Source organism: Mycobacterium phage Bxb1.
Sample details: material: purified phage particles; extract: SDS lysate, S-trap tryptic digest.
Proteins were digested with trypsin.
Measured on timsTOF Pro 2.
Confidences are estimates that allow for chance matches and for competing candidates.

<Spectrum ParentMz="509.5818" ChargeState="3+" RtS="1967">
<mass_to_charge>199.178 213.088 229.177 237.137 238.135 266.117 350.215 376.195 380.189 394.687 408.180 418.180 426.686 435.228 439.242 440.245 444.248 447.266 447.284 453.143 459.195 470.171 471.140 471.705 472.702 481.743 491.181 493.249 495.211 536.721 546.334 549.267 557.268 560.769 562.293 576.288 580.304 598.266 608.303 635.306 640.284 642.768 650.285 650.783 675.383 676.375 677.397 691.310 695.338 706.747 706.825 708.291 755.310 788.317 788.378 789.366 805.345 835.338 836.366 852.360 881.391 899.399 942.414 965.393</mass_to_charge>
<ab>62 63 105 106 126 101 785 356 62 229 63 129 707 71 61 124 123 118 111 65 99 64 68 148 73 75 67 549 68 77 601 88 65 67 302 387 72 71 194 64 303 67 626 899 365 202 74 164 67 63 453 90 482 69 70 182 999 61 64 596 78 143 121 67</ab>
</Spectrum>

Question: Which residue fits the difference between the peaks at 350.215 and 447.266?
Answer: A residue mass of 97.053, that of proline (P), matches the observed gap of 97.051.

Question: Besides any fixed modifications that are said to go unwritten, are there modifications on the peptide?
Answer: Yes, the following: oxidation on M9.

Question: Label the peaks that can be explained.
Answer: 237.137 [b2], 350.215 [b3], 394.687 [y7-CH4SO^2], 418.180 [y7-NH3^2], 426.686 [y7^2], 435.228 [b8-H2O^2], 447.266 [b4], 493.249 [y4], 546.334 [b5], 576.288 [y5-CH4SO], 640.284 [y5], 675.383 [b6], 691.310 [y6-CH4SO], 755.310 [y6], 835.338 [y7-NH3], 852.360 [y7]

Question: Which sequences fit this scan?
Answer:
#1 VHIPVEPDM(+15.99)GNFR (confidence 99%)